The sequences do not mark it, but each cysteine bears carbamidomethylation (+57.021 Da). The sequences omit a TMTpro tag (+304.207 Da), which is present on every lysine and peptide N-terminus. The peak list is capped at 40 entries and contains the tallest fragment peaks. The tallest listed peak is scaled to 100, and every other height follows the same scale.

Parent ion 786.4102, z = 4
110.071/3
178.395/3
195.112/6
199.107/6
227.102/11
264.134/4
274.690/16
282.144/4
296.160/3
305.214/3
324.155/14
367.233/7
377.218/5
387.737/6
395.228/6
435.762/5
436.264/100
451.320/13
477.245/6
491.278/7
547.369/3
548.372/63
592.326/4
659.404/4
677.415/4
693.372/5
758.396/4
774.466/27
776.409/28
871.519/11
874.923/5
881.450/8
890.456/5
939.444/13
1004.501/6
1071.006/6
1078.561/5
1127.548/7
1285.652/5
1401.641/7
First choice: ADTTT[Phospho]PTTIDPIHEPPSLPPEPK [good, 85%] / ADTTTPTT[Phospho]IDPIHEPPSLPPEPK [speculative, 5%] / ADTTTPT[Phospho]TIDPIHEPPSLPPEPK [speculative, 5%]
These differ only in where the modification sits.
Modifications: phosphorylation on T5
Chemical formula: C125[13C]14H223N28[15N]4O47P
Monoisotopic mass: 3141.6132 Da
Mass error: -0.5 ppm
Organism: Homo sapiens
Observed mass: 3141.612 Da
Stretches of unproven order: A1-D2, T5-D10, P11-H13, P15-L18
Peak identities, assuming the first:
110.071/3 immonium H
178.395/3 none
195.112/6 internal PP
199.107/6 internal PT
227.102/11 internal EP
264.134/4 internal PPS-18
274.690/16 y2^2+
282.144/4 internal PPS
296.160/3 none
305.214/3 cleaved tag
324.155/14 internal EPP
367.233/7 none
377.218/5 none
387.737/6 y4^2+
395.228/6 internal PPSL
435.762/5 none
436.264/100 y5^2+
451.320/13 y1
477.245/6 internal PIHE
491.278/7 b2
547.369/3 none
548.372/63 y2
592.326/4 b3
659.404/4 y3-18
677.415/4 y3
693.372/5 b4
758.396/4 none
774.466/27 y4
776.409/28 b5-98
871.519/11 y5
874.923/5 b13^2+
881.450/8 none
890.456/5 b14-98^2+
939.444/13 b14^2+
1004.501/6 none
1071.006/6 b17-18^2+
1078.561/5 none
1127.548/7 b18-18^2+
1285.652/5 none
1401.641/7 b10

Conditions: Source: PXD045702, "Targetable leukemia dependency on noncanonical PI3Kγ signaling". Sample species: Homo sapiens. Conditions of this sample: extract: phosphopeptide enrichment (Fe-NTA). Protein digestion was performed with trypsin. Mass spectrometer: Orbitrap Fusion Lumos. Fragmentation method: HCD.